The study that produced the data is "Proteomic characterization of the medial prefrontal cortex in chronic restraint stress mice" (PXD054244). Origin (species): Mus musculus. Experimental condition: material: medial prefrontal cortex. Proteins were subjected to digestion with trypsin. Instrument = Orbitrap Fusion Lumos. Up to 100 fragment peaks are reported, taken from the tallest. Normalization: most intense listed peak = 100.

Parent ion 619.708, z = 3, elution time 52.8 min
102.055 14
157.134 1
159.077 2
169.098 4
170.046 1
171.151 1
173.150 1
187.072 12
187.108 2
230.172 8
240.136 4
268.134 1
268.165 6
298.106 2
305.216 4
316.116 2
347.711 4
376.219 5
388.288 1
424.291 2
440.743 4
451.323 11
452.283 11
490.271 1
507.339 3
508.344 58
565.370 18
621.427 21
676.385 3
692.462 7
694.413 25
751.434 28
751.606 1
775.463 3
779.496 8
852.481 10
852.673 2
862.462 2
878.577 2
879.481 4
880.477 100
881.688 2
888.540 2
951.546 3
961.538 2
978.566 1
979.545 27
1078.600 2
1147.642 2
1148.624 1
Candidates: {"[TMTpro]-FIEGEVVSALGK[TMTpro]": "99%"}
Modifications: a TMTpro tag on the N-terminus and a TMTpro tag on K12 | Calculated mass: 1856.0904 Da | Explained intensity: 86% | Backbone bonds with an ion: 11 of 11 | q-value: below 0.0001 | From protein: Actin-binding LIM protein 2 (Ablim2, Q8BL65) | Residues: 89-100 | Order taken from the database: none
Identified fragments: E immonium at 102.055; int(SA) at 159.077; int(VS-H2O) at 169.098; int(EG) at 187.072; int(VS) at 187.108; int(EGE-H2O) at 298.106; cleaved tag at 305.216; int(EGE) at 316.116; a1 at 424.291; y1 at 451.323; b1 at 452.283; y2 at 508.344; b2 at 565.370; y3 at 621.427; y4 at 692.462; b3 at 694.413; b4 at 751.434; y5 at 779.496; a5 at 852.481; b5-H2O at 862.462; b5 at 880.477; a6 at 951.546; b6-H2O at 961.538; b6 at 979.545; b8-H2O at 1147.642